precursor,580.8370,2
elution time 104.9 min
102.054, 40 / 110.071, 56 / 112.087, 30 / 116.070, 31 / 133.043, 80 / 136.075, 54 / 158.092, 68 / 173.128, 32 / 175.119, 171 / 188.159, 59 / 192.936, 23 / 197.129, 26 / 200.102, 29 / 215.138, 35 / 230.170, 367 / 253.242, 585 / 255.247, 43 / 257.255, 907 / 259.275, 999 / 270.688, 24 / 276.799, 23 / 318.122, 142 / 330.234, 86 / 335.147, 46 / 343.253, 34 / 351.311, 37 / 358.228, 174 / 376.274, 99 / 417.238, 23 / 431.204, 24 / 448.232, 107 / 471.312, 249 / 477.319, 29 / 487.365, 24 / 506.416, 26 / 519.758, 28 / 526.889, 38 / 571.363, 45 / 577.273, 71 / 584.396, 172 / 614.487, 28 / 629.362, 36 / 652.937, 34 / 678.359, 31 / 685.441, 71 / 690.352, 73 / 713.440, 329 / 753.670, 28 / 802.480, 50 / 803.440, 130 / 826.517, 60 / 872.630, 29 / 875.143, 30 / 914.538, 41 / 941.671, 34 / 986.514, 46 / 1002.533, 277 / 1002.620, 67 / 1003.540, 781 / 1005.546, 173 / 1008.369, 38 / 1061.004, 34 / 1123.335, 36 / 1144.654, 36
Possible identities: {"(tmt)-QLIELC(cam)R": "50%", "(tmt)-QLIEIC(cam)R": "50%"}
Observed mass: 1159.659 Da
Peak labels for the first candidate: 102.054 -> Imm-E, 112.087 -> Imm-R-NH3, 133.043 -> Imm-C(cam), 158.092 -> y1-NH3, 175.119 -> y1, 230.170 -> intact tag, 318.122 -> y2-NH3, 330.234 -> a1, 335.147 -> y2, 358.228 -> b1, 431.204 -> y3-NH3, 448.232 -> y3, 471.312 -> b2, 577.273 -> y4, 584.396 -> b3, 685.441 -> a4, 690.352 -> y5, 713.440 -> b4, 803.440 -> y6, 826.517 -> b5

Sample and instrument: Sample from Mytilus galloprovincialis. Sample details: run type: fraction series; material: gills; mixed conditions: control, solvent control (acetone) and TDCPP 10 µg/L at 7 and 28 days; extract: high pH reversed-phase peptide fraction; fraction: fraction 5. The sample was digested using trypsin. Instrument: LTQ Orbitrap Elite.